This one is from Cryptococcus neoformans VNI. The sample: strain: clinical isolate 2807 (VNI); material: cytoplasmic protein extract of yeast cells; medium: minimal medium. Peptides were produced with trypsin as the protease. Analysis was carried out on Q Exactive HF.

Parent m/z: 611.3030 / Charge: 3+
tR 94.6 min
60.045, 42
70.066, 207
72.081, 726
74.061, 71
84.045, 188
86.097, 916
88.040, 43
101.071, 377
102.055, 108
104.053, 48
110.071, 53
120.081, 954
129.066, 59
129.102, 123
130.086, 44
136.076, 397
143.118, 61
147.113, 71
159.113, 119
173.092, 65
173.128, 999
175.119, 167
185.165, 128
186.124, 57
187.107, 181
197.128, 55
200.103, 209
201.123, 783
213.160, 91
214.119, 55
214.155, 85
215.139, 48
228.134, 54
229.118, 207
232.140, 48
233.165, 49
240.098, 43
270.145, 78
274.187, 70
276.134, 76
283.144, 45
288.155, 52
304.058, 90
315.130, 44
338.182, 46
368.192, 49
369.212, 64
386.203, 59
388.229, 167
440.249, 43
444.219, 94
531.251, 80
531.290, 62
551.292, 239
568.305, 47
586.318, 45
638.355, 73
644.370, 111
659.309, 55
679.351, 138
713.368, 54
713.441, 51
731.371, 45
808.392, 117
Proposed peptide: TVSVAQYFQEQYNVR [secure, 99%]
Mods: none
Chemical formula: C82H122N22O26
Theoretical neutral mass: 1830.8901 Da
Error: -1.6 ppm
Intensity explained: 67%
Backbone bonds with an ion: 9 of 14
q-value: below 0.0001
Source protein: Argonaute (CNAG_04609, J9VW13)
Residues: 366-380
Species: Cryptococcus neoformans
Observed mass: 1830.887 Da
Annotation:
60.045: immonium S
72.081: immonium V
74.061: a1+
84.045: immonium E-H2O
101.071: immonium Q
102.055: immonium E
120.081: immonium F
136.076: immonium Y
159.113: int. VS-CO
173.128: a2+
175.119: y1+
186.124: int. NV-CO
187.107: int. VS
200.103: int. AQ
201.123: b2+
214.119: int. NV
270.145: b3-H2O+
274.187: y2+
276.134: int. FQ
288.155: b3+
369.212: b4-H2O+
386.203: int. SVAQ
388.229: y3+
440.249: b5-H2O+
551.292: y4+
568.305: b6-H2O+
586.318: b6+
679.351: y5+
731.371: b7-H2O+
808.392: y6+